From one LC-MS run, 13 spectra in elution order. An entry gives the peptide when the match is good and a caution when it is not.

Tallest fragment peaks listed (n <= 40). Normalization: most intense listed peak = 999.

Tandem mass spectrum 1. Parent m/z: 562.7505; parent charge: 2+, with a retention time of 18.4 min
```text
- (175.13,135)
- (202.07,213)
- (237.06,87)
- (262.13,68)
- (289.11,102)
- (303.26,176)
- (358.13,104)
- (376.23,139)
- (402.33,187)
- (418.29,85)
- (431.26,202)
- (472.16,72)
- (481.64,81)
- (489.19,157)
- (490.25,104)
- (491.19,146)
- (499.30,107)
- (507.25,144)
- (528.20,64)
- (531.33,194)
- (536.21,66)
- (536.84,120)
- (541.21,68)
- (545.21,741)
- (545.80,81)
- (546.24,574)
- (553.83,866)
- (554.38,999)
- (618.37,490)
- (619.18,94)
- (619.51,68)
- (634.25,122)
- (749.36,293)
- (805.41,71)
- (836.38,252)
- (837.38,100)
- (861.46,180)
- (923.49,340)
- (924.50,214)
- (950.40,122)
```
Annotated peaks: 175.13 is y1 | 202.07 is b2 | 289.11 is b3 | 303.26 is y2 | 358.13 is b4-H2O | 376.23 is b4 | 402.33 is y3 | 489.19 is b5-H2O | 507.25 is b5 | 531.33 is y4 | 553.83 is precursor-H2O 2+ | 618.37 is y5 | 619.18 is y5 M+1 | 749.36 is y6 | 805.41 is b8-NH3 | 836.38 is y7 | 837.38 is y7 M+1 | 923.49 is y8 | 924.50 is y8 M+1 | 950.40 is b9
Suggested sequence: SNSSMSEVQR [99%]

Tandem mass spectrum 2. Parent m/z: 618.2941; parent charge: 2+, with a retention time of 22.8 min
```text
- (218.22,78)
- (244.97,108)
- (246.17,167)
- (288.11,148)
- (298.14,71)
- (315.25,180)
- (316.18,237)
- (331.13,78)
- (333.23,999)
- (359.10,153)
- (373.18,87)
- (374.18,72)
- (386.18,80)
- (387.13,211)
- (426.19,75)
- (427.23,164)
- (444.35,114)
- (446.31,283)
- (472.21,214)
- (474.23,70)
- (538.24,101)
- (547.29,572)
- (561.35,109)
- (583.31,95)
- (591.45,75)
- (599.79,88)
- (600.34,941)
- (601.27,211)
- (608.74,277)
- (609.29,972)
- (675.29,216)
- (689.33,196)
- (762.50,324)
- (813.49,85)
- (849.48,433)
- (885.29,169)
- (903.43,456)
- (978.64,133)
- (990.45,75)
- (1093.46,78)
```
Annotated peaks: 246.17 is y2 | 315.25 is y3-H2O | 316.18 is y3-NH3 | 333.23 is y3 | 359.10 is a4 | 387.13 is b4 | 446.31 is y4 | 474.23 is b5 | 538.24 is y10-H2O 2+ | 547.29 is y5 or y10 2+ | 561.35 is b6 | 609.29 is precursor-H2O 2+ | 675.29 is y6 | 689.33 is b7 | 762.50 is y7 | 849.48 is y8 | 903.43 is b9 | 978.64 is y9 | 990.45 is b10 | 1093.46 is y10
Suggested sequence: AADESSQTLSAR [99%]

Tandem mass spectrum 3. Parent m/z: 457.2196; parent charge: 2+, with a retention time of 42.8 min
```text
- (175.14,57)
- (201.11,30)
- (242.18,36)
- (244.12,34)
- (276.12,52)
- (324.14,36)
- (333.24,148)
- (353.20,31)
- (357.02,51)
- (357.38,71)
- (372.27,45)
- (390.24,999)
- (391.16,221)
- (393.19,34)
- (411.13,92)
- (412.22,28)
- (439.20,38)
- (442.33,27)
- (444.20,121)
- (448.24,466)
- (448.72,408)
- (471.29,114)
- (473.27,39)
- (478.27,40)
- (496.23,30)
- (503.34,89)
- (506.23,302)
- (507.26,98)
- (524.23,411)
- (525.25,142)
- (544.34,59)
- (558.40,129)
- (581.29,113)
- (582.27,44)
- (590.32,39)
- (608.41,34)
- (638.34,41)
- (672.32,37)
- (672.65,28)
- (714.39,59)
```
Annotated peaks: 175.14 is y1 | 276.12 is y2 | 324.14 is b3 | 333.24 is y3 | 353.20 is y7 2+ | 372.27 is y4-H2O | 390.24 is y4 | 391.16 is y4 M+1 | 393.19 is b4-H2O | 411.13 is b4 | 412.22 is b4 M+1 | 448.24 is precursor-H2O 2+ | 496.23 is a5 | 503.34 is y5 | 506.23 is b5-H2O | 524.23 is b5 | 525.25 is b5 M+1 | 581.29 is b6 | 582.27 is b6 M+1 | 590.32 is y6 | 638.34 is b7
Suggested sequence: [-17.0265]-QPDSLGGTR [99%]

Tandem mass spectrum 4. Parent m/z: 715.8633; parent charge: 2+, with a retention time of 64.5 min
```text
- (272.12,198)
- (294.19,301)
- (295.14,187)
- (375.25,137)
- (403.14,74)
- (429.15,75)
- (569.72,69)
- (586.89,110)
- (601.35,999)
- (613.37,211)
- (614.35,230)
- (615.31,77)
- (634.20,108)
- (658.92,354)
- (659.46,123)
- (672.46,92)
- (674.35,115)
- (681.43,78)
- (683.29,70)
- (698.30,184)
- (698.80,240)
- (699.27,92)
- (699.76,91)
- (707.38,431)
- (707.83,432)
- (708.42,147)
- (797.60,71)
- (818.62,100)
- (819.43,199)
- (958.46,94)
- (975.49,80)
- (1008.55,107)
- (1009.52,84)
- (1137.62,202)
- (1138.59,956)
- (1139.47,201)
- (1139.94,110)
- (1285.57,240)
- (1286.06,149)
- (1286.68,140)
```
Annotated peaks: 294.19 is y2 | 429.15 is a4 | 613.37 is b5 | 634.20 is y5 | 707.83 is precursor-NH3 2+ | 797.60 is b7 | 818.62 is y7 | 1008.55 is b9 | 1009.52 is b9 M+1 | 1137.62 is b10
Suggested sequence: DDILRPSPNEFK [90%]

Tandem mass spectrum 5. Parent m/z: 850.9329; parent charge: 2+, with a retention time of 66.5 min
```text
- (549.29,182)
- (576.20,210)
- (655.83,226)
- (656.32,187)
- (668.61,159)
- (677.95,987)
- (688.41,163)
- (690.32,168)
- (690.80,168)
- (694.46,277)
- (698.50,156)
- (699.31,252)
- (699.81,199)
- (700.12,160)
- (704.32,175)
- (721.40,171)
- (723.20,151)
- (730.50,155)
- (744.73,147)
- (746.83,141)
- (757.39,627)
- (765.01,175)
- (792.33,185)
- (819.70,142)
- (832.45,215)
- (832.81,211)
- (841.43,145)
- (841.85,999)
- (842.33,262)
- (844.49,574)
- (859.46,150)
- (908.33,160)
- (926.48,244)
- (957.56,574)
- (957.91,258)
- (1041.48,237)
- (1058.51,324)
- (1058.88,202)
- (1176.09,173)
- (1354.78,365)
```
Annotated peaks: 677.95 is y13 2+ | 721.40 is y14 2+ | 757.39 is y7 | 765.01 is y15 2+ | 841.85 is precursor-H2O 2+ | 844.49 is y8 | 926.48 is b10-H2O | 957.56 is y9 | 1041.48 is b11 | 1058.51 is y10 | 1354.78 is y13
Suggested sequence: ATSSPQATLSPAELEAK [99%]

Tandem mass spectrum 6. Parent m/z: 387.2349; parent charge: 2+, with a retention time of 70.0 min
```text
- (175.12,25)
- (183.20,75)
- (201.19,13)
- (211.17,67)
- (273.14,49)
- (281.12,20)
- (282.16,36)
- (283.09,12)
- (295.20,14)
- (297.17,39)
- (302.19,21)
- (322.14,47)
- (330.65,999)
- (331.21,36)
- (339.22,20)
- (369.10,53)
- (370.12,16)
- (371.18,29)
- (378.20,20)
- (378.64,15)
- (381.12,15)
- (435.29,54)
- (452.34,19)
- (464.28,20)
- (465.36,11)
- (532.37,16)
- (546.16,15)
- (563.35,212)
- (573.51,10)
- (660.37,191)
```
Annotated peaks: 175.12 is y1 | 322.14 is y2 | 330.65 is y6 2+ | 435.29 is b5-NH3 | 660.37 is y6
Suggested sequence: LAGLPFR [75%]; alternatively LPPPPPR [10%]; alternatively other [15%]
The fragments do not clearly separate these candidates.

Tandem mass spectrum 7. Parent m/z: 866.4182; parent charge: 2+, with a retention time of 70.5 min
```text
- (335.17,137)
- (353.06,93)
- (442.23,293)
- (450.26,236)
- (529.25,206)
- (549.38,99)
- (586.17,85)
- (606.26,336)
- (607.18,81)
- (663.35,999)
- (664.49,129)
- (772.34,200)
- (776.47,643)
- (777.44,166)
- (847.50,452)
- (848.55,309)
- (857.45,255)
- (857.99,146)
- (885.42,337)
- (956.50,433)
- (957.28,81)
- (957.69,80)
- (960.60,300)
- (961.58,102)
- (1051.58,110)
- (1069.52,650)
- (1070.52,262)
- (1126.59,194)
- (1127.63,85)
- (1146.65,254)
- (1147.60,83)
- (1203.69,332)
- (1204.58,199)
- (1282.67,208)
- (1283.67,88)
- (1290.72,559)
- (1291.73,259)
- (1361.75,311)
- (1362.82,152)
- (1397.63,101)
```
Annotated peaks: 335.17 is y3 | 353.06 is b4-H2O | 442.23 is b5 | 450.26 is y4 | 529.25 is b6 | 549.38 is y5 | 586.17 is b7 | 606.26 is y6 | 607.18 is y6 M+1 | 663.35 is y7 | 664.49 is y7 M+1 | 772.34 is b9 | 776.47 is y8 | 777.44 is y8 M+1 | 847.50 is y9 | 848.55 is y9 M+1 | 885.42 is b10 | 956.50 is b11 | 960.60 is y10 | 961.58 is y10 M+1 | 1051.58 is b12-H2O | 1069.52 is b12 | 1070.52 is b12 M+1 | 1126.59 is b13 | 1127.63 is b13 M+1 | 1146.65 is y12 | 1147.60 is y12 M+1 | 1203.69 is y13 | 1204.58 is y13 M+1 | 1282.67 is b15 | 1283.67 is b15 M+1 | 1290.72 is y14 | 1291.73 is y14 M+1 | 1361.75 is y15 | 1362.82 is y15 M+1 | 1397.63 is b16
Suggested sequence: DPSAASGGELALGGVDTSK [99%]

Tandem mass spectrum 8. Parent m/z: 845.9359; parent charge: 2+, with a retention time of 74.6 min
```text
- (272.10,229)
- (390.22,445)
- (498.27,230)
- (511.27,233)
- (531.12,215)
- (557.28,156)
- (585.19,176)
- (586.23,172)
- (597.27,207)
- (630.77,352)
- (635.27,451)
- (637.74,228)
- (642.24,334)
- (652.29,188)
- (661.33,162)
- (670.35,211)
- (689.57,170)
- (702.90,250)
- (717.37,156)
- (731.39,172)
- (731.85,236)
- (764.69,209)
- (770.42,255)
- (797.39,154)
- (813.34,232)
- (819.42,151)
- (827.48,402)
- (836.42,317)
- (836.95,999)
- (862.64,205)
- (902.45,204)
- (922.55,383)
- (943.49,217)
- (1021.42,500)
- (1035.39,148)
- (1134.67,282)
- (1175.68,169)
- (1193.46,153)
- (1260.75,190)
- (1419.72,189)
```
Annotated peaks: 272.10 is y2 | 498.27 is y4 | 511.27 is y9 2+ | 557.28 is b6 | 597.27 is b12 2+ | 635.27 is y5 | 642.24 is a7 | 652.29 is b7-H2O | 670.35 is b7 | 836.95 is precursor-H2O 2+ | 922.55 is y8 | 1021.42 is y9 | 1134.67 is y10 | 1175.68 is b12-H2O | 1193.46 is b12 | 1419.72 is b14
Suggested sequence: SDGALLLVAESHPEPR [90%]

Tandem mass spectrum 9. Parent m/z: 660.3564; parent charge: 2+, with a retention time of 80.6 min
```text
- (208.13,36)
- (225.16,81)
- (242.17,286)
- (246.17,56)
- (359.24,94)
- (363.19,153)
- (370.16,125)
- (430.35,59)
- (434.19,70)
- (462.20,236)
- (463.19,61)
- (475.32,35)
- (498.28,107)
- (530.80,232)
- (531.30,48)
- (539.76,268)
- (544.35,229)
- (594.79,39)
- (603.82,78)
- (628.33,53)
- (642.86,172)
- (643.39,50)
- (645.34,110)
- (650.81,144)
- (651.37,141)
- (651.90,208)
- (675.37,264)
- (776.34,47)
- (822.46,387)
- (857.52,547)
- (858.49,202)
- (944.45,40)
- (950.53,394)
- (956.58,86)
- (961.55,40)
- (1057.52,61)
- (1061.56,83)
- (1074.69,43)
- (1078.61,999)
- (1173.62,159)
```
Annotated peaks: 225.16 is b2-NH3 | 242.17 is b2 | 246.17 is y2 | 359.24 is y3 | 370.16 is b3 | 430.35 is y4 | 498.28 is b4 | 539.76 is y9 2+ | 544.35 is y5 | 603.82 is y10 2+ | 628.33 is b5-NH3 | 645.34 is b5 | 651.37 is precursor-H2O 2+ | 675.37 is y6 | 776.34 is b6 | 822.46 is y7 | 944.45 is b8-NH3 | 950.53 is y8 | 961.55 is b8 | 1057.52 is b9-NH3 | 1061.56 is y9-NH3 | 1074.69 is b9 | 1078.61 is y9 | 1173.62 is b10
Suggested sequence: LQQQFMNALVK [99%]

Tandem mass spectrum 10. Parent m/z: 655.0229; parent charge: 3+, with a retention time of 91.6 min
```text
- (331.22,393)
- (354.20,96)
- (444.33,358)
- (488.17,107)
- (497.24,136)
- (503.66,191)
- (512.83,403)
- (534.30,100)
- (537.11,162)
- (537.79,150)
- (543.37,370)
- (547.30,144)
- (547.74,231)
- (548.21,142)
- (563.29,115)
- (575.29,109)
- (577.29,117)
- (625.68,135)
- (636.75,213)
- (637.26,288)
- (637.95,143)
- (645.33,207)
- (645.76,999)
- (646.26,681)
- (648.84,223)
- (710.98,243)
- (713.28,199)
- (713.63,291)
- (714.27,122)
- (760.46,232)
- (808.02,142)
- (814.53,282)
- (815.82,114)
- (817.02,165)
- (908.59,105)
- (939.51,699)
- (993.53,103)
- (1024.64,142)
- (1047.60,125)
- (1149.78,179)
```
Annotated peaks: 331.22 is y3 | 444.33 is y4 | 497.24 is b4-H2O | 512.83 is y10 2+ | 543.37 is y5 | 575.29 is b10 2+ | 645.33 is b12-H2O 2+ | 710.98 is b13 2+ | 760.46 is b14 2+ | 808.02 is b15-H2O 2+ | 814.53 is y8 | 817.02 is b15 2+ | 939.51 is b8 | 1024.64 is y10
Suggested sequence: WLQSHDTAPLTGLVLPSK [90%]

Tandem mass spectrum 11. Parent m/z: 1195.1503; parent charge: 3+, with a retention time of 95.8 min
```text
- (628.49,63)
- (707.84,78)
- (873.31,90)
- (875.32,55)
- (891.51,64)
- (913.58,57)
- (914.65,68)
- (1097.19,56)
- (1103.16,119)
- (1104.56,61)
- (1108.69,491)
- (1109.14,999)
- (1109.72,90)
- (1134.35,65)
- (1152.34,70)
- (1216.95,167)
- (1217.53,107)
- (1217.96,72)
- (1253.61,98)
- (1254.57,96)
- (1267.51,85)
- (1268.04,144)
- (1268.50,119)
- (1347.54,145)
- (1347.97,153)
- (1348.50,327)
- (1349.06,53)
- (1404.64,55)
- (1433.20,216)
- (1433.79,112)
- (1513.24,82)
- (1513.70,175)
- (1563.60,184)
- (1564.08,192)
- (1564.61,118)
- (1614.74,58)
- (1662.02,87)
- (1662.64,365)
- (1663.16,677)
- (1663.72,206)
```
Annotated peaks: 873.31 is b8-H2O or y15 2+ | 891.51 is b8 | 913.58 is y8 | 1134.35 is b10-H2O | 1152.34 is b10 | 1216.95 is y21 2+ | 1253.61 is y11 | 1254.57 is y11 M+1 | 1267.51 is y22 2+ | 1347.54 is y23 2+ | 1662.02 is y29 2+
Suggested sequence: TC[+57.0215]PTTC[+57.0215]GIC[+57.0215]TPEC[+57.0215]VDSMAEC[+57.0215]PGWAHLGEC[+57.0215]VK [90%]

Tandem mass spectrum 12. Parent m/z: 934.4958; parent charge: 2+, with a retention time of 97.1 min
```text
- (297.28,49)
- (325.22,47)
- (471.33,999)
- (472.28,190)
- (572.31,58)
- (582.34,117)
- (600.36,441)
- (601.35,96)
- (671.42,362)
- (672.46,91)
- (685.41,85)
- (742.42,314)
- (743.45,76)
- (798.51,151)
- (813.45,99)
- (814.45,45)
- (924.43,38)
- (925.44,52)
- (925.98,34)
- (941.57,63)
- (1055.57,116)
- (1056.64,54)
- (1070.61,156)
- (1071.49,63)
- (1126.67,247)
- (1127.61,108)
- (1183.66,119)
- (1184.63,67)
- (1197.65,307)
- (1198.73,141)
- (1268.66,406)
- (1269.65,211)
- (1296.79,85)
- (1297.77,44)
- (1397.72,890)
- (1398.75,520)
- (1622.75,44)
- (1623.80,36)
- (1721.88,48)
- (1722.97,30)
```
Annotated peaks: 325.22 is b5-NH3 | 471.33 is y5 | 472.28 is y5 M+1 | 572.31 is b7 | 582.34 is y6-H2O | 600.36 is y6 | 601.35 is y6 M+1 | 671.42 is y7 | 672.46 is y7 M+1 | 685.41 is b8 | 742.42 is y8 | 743.45 is y8 M+1 | 798.51 is b9 | 813.45 is y9 | 814.45 is y9 M+1 | 924.43 is y10-NH3 | 925.44 is precursor-H2O 2+ | 941.57 is y10 | 1055.57 is b11 | 1056.64 is b11 M+1 | 1070.61 is y11 | 1071.49 is y11 M+1 | 1126.67 is b12 | 1127.61 is b12 M+1 | 1183.66 is y12 | 1184.63 is y12 M+1 | 1197.65 is b13 | 1198.73 is b13 M+1 | 1268.66 is b14 | 1269.65 is b14 M+1 | 1296.79 is y13 | 1297.77 is y13 M+1 | 1397.72 is b15 | 1398.75 is b15 M+1 | 1622.75 is b18 | 1623.80 is b18 M+1 | 1721.88 is b19 | 1722.97 is b19 M+1
Suggested sequence: AAAAGMVLLEQAAAEPGAVK [99%]

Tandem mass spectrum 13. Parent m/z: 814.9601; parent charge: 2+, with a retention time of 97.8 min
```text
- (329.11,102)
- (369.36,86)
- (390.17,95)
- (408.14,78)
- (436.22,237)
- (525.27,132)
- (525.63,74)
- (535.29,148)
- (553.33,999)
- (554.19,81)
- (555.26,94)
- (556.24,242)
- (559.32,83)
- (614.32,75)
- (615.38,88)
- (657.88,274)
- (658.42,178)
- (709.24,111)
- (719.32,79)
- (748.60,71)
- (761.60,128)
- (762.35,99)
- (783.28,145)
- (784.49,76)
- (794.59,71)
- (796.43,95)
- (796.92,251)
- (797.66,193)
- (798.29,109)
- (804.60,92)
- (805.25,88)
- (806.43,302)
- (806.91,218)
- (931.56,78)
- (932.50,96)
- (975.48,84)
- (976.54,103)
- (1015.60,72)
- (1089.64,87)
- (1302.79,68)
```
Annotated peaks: 390.17 is y4 | 719.32 is y7 | 794.59 is b8-NH3 | 806.43 is precursor-H2O 2+ | 931.56 is y9
Suggested sequence: GLATNQLIVDTISVGK [60%]; alternatively other [40%]

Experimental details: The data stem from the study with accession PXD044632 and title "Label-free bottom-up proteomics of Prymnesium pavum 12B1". The biological source of the sample is Prymnesium parvum. Sample conditions: strain: 12B1; material: lyophilized cell pellet; extract: tryptic peptides (urea/SDS lysate). Proteins were digested with trypsin. Instrument used: Orbitrap Fusion. Fragmentation used: CID. Expect fragment mass errors of up to 0.5 m/z.